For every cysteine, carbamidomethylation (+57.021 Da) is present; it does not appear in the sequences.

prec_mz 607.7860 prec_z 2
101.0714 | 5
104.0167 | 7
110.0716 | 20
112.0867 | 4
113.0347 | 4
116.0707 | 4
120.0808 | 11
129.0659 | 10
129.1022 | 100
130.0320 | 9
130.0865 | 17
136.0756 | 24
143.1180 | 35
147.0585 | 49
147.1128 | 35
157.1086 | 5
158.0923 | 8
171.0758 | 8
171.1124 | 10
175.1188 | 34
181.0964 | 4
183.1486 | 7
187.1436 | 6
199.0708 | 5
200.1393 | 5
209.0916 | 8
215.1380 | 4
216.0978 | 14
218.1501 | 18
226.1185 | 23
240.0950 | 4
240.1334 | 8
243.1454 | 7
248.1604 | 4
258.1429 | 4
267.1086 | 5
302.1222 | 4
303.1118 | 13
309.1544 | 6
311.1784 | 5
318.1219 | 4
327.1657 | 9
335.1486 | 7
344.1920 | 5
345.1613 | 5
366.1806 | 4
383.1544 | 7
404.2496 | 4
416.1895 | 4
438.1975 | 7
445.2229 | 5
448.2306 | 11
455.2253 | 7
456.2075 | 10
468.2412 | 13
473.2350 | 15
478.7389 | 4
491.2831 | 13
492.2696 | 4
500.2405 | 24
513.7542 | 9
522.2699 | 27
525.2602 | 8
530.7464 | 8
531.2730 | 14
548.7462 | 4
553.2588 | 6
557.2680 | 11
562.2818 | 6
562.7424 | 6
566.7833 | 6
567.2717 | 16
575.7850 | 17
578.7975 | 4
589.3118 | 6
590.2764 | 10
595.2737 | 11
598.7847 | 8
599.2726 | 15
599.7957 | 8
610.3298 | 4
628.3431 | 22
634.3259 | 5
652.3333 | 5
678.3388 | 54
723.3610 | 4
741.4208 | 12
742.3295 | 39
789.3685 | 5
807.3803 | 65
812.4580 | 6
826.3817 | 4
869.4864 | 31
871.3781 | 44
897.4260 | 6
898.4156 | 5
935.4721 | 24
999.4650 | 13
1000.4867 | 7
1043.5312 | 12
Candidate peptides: {"TNKEFM[+15.9949]LCR": "99%"}
Modified residues: oxidation on M6 | Elemental formula: C50H83N15O16S2 | Theoretical neutral mass: 1213.5584 Da | Precursor error: -0.8 ppm | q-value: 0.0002 | Taxon: Mus musculus | Measured neutral mass: 1213.557 Da
Fragment assignments:
- 112.0867: immonium R-NH3
- 120.0808: immonium F
- 157.1086: y1-H2O
- 158.0923: y1-NH3
- 175.1188: y1
- 199.0708: b2-NH3
- 216.0978: b2
- 318.1219: y2-NH3
- 327.1657: b3-NH3
- 335.1486: y2
- 344.1920: b3
- 448.2306: y3
- 455.2253: b4-H2O
- 456.2075: b4-NH3
- 468.2412: y7-CH4SO++
- 473.2350: b4
- 500.2405: y7++
- 531.2730: y4-CH4SO
- 548.7462: y8-NH3++
- 575.7850: precursor-CH4SO++
- 595.2737: y4
- 598.7847: precursor-H2O++
- 599.2726: precursor-NH3++
- 678.3388: y5-CH4SO
- 742.3295: y5
- 807.3803: y6-CH4SO
- 871.3781: y6
- 935.4721: y7-CH4SO
- 999.4650: y7

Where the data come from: The sample comes from Mus musculus. The sample: genotype: wild type; material: heart; extract: integral membrane fraction (carbonate-extracted); time: adult. The proteins underwent trypsin digestion.